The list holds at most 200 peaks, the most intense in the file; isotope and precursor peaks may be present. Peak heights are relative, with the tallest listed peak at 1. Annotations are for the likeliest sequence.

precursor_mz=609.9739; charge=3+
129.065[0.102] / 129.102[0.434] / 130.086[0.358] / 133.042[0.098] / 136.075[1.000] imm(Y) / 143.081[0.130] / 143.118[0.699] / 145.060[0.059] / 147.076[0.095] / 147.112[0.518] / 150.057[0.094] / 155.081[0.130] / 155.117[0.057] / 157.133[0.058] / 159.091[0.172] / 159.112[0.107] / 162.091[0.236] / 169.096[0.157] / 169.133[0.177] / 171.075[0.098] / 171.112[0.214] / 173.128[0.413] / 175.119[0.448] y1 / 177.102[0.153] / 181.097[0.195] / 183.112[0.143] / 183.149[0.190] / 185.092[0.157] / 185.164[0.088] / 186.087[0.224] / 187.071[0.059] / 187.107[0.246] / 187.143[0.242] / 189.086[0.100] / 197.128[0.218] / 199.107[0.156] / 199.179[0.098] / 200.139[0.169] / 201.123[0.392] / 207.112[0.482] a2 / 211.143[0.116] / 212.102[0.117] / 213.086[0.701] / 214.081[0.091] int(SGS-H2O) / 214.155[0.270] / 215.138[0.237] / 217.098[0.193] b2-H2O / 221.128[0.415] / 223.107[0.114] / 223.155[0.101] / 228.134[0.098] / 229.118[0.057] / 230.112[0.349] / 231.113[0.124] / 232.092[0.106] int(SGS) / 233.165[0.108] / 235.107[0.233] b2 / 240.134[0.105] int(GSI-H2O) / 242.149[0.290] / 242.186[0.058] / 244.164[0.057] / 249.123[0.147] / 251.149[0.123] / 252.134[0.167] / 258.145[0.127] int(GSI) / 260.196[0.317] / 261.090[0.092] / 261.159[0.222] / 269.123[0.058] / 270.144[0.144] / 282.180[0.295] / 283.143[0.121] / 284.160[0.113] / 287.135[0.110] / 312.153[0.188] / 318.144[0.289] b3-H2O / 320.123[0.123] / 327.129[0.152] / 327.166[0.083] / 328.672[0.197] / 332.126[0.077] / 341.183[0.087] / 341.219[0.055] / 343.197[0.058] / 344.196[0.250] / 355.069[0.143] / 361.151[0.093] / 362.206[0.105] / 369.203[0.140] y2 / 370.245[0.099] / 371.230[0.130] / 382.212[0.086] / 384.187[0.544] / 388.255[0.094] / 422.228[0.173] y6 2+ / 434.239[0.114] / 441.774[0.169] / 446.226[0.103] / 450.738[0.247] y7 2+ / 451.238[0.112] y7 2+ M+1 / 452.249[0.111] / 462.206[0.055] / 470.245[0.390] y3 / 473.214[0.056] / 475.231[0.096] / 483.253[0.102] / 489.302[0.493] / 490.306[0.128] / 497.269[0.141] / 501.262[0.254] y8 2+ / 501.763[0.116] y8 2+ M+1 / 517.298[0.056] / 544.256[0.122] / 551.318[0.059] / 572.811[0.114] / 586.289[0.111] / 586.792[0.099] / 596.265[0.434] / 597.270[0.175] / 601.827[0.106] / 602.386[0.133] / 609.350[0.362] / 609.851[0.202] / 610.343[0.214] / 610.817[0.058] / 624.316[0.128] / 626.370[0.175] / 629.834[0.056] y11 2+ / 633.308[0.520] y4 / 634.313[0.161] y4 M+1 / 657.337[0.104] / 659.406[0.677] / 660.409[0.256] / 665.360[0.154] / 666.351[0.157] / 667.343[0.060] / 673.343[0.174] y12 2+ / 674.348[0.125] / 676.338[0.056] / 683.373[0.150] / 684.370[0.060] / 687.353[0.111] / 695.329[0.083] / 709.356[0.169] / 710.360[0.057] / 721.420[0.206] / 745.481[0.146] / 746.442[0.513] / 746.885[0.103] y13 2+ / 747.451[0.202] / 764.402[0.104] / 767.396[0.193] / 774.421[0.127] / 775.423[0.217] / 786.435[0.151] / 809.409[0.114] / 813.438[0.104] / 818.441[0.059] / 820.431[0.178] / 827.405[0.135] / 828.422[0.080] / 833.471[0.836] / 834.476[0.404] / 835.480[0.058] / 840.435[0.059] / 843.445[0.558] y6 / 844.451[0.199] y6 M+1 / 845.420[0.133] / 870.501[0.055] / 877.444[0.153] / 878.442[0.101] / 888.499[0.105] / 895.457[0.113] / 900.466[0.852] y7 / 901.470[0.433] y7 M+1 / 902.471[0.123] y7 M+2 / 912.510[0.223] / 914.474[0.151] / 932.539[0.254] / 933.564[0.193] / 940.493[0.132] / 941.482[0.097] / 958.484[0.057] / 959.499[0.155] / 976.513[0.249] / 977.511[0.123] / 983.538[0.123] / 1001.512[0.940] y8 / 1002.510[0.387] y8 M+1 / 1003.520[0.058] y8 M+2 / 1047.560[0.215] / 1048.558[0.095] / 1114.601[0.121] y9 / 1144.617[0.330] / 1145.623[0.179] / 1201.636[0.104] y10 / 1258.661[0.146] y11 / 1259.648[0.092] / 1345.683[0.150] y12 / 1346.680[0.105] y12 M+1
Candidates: {"FSTFSGSITGPLYTH(cam)R": "strong"}
Modified residues: carbamidomethylation on H15; Chemical formula: C83H122N22O25; Matched intensity: 25%; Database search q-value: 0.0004; Protein: Neurofilament medium polypeptide (Nefm, P08553); Observed mass: 1826.900 Da; Stretches of unproven order: F1-S2, P11-L12

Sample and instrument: This one is from Mus musculus. Sample details: genotype: wild type. Cleavage enzyme: trypsin. Run on Q Exactive Plus, fragmented with HCD.